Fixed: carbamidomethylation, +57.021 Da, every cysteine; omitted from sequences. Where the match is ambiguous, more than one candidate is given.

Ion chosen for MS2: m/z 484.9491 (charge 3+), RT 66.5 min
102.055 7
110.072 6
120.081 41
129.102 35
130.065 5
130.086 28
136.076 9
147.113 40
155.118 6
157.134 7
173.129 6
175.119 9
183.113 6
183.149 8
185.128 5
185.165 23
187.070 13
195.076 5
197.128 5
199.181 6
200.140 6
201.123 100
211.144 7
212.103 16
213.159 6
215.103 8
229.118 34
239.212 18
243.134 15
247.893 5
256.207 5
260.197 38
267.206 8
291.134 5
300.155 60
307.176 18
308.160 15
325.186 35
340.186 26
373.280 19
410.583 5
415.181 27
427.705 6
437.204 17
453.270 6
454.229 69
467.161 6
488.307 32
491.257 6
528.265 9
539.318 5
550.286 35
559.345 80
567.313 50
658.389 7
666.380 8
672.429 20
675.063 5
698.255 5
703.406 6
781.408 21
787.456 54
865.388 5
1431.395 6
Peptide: NPLELVDIADLLK
Est. probability: 0.99
Mods: none | Elemental formula: C66H113N15O21 | Precursor mass error: +1.3 ppm | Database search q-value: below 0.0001 | Source protein: Aspartate--tRNA ligase (aspS, B6EGJ1) | Location: 288-300 | Measured neutral mass: 1451.825 Da
Matched peaks:
- y1, 147.113
- y2, 260.197
- y3, 373.280
- y4, 488.307
- y5, 559.345
- y6, 672.429
- y7, 787.456
- b2, 212.103
- b3, 325.186
- b4, 454.229
- b5, 567.313
- b6, 666.380
- b7, 781.408
- y1-H2O, 129.102
- y1-NH3, 130.086
- b2-NH3, 195.076
- b3-H2O, 307.176
- b3-NH3, 308.160
- b4-NH3, 437.204
- b5-NH3, 550.286
- a5, 539.318
- int(IA-CO), 157.134
- int(PL-CO), 183.149
- int(IA), 185.128
- int(LV-CO), 185.165
- int(AD), 187.070
- int(DI-CO), 201.123
- int(PL), 211.144
- int(LV), 213.159
- int(VD), 215.103
- int(DI), 229.118
- int(LE), 243.134
- int(DIA), 300.155
- int(PLE), 340.186
- int(DIAD), 415.181
- int(PLEL), 453.270
- Imm-E, 102.055

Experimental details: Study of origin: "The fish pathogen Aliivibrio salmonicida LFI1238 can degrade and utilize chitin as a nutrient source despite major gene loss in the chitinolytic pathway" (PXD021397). The sample is from Aliivibrio salmonicida LFI1238. The sample: strain: LFI1238; medium: minimal medium with 1% beta-chitin as sole carbon source; time: mid-exponential phase. Enzymatic digestion was performed using trypsin. The measurements used Q Exactive as the mass spectrometer and HCD for fragmentation.